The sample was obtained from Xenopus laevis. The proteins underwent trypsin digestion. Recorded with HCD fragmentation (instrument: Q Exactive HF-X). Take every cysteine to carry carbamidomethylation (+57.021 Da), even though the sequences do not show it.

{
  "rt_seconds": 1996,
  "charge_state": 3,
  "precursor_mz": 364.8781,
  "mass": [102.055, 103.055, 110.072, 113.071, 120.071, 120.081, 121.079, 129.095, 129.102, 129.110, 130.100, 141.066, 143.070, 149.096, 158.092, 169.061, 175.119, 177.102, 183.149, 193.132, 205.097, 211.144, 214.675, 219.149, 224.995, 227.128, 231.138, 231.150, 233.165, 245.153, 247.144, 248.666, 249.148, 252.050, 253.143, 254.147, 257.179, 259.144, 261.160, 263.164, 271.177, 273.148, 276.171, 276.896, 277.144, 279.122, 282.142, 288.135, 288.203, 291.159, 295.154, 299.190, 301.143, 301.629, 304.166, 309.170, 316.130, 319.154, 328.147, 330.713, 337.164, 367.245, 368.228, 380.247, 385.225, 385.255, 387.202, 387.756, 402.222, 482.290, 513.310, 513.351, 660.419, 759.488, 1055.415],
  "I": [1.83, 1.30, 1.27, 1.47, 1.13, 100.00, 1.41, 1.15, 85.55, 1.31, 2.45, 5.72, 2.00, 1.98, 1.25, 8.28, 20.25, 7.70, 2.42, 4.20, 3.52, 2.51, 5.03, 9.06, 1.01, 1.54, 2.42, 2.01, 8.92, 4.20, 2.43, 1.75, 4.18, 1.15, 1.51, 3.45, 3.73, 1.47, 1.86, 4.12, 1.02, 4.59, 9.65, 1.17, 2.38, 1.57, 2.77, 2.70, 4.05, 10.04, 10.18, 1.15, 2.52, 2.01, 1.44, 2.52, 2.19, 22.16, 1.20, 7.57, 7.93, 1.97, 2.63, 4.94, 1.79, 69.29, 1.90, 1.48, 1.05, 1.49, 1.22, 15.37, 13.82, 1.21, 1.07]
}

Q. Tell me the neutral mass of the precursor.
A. Subtract 1.00728 from the m/z and multiply the result by 3: 1091.612 Da.

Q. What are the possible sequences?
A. EGFVFKPLR (prob. 99%)

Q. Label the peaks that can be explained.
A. a1 102.055 | immonium F 120.081 | y1-NH3 158.092 | b2-H2O 169.061 | y1 175.119 | int GF-CO 177.102 | int PL-CO 183.149 | y3(2+) 193.132 | int GF 205.097 | int PL 211.144 | int FV-CO 219.149 | int FV 247.144 | y4-NH3(2+) 248.666 | y4(2+) 257.179 | y2-NH3 271.177 | int FK 276.171 | y2 288.203 | int GFV 304.166 | b3-H2O 316.130 | y5(2+) 330.713 | y3-H2O 367.245 | y3-NH3 368.228 | y6(2+) 380.247 | y3 385.255 | y8(2+) 482.290 | y4 513.351 | y5 660.419 | y6 759.488